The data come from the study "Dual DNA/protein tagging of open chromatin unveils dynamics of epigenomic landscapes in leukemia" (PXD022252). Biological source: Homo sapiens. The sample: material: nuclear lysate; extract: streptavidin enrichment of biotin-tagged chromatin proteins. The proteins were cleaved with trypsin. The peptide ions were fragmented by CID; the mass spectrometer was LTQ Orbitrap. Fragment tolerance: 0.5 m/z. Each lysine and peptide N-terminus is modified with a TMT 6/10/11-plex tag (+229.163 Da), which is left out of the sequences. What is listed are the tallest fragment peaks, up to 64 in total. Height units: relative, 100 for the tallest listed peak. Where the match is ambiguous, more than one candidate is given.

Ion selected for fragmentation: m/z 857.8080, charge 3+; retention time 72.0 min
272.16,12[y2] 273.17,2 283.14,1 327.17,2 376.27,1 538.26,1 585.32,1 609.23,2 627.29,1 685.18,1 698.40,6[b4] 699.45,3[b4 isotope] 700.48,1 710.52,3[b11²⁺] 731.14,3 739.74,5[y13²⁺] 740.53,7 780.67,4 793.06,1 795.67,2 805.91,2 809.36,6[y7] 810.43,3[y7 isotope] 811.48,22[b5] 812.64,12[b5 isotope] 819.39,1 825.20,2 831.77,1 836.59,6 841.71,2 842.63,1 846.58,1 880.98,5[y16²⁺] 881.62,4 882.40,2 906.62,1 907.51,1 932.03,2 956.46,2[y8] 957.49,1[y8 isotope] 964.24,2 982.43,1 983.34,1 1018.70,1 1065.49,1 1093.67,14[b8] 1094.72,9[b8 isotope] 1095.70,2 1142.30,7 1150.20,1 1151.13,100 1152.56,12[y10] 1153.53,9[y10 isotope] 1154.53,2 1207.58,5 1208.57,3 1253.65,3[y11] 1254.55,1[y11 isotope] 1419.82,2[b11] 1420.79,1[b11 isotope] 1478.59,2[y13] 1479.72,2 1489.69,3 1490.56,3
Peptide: ELLLLPGQPQTPVFPSTHDPR, high
PTMs: only the fixed ones
Formula: C115[13C]4H188N29[15N]O33
Calculated monoisotopic mass: 2570.4060 Da
Backbone bonds with an ion: 8 of 20
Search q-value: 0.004
Species: Homo sapiens
Observed mass: 2570.402 Da